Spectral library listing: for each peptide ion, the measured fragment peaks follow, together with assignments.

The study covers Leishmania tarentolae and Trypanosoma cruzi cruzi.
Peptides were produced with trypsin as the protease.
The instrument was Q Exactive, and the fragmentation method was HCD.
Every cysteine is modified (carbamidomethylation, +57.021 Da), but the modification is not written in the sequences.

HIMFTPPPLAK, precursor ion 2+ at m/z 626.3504
92.017 : 106, 97.672 : 41, 97.679 : 93, 104.053 : 25 = immonium M, 110.072 : 886 = immonium H
112.087 : 30, 115.087 : 29, 128.986 : 23, 129.102 : 170 = y1-H2O, 130.086 : 85 = y1-NH3
132.227 : 27, 134.993 : 72, 136.076 : 55, 138.066 : 96, 147.113 : 118 = y1
159.092 : 47, 160.043 : 56, 166.062 : 29, 175.119 : 100, 176.020 : 62
178.053 : 224, 178.134 : 107, 195.113 : 26 = int(PP), 199.180 : 31, 200.138 : 33 = y2-H2O
206.129 : 28, 210.025 : 249, 211.010 : 24, 212.041 : 41, 218.150 : 140 = y2
221.082 : 33, 223.155 : 999 = a2, 223.171 : 14, 225.043 : 45, 226.041 : 27
234.124 : 28, 239.094 : 89, 240.094 : 31, 241.092 : 47, 251.125 : 50
251.150 : 605 = b2, 295.102 : 39, 297.100 : 25, 334.902 : 22, 355.177 : 26 = b6-H2O(2+)
355.678 : 27, 364.180 : 172 = b6(2+), 382.192 : 56 = b3, 397.239 : 38, 405.248 : 60 = int(PPPL)
428.286 : 78 = y4, 476.288 : 55 = int(PPPLA), 494.297 : 54, 525.339 : 200 = y5, 604.375 : 48
612.298 : 74 = b5-H2O, 622.393 : 625 = y6, 630.306 : 92 = b5, 681.278 : 66, 713.371 : 48
723.440 : 81 = y7, 870.513 : 54 = y8, 1001.549 : 334 = y9, 1114.624 : 71 = y10
Confidence: 99%

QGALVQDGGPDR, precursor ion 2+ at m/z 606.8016
84.045 : 168 = immonium Q-NH3, 84.081 : 48, 84.421 : 49, 86.097 : 999 = immonium L/I, 86.137 : 48
97.299 : 48, 97.678 : 186, 101.071 : 170 = a1, 106.248 : 50, 112.088 : 76 = immonium R-NH3
136.076 : 237, 142.220 : 48, 157.133 : 55, 158.092 : 104 = a2, 167.056 : 97
168.077 : 140 = b2-H2O, 175.119 : 437 = y1, 185.165 : 69, 186.087 : 247 = b2, 192.101 : 52
225.043 : 223, 228.134 : 48 = int(VQ), 237.123 : 79, 239.093 : 238, 239.115 : 110 = b3-H2O
257.124 : 492 = b3, 295.101 : 63, 299.061 : 94, 325.186 : 426, 334.077 : 47
341.217 : 66 = int(LVQ), 352.200 : 114 = b4-H2O, 353.181 : 329 = b4-NH3, 370.208 : 160 = b4, 380.143 : 80
424.256 : 135, 444.219 : 70 = y4, 452.251 : 88 = b5-NH3, 501.241 : 606 = y5, 530.313 : 51
533.412 : 57, 597.801 : 106 = precursor-H2O(2+), 616.269 : 298 = y6, 631.561 : 53, 694.349 : 99 = b7-H2O
726.309 : 55 = y7-H2O, 727.304 : 233 = y7-NH3, 728.294 : 60, 744.328 : 720 = y7, 843.397 : 449 = y8
956.475 : 205 = y9, 1027.512 : 141 = y10, 1028.530 : 59, 1045.513 : 67, 1084.520 : 80
Confidence: 99%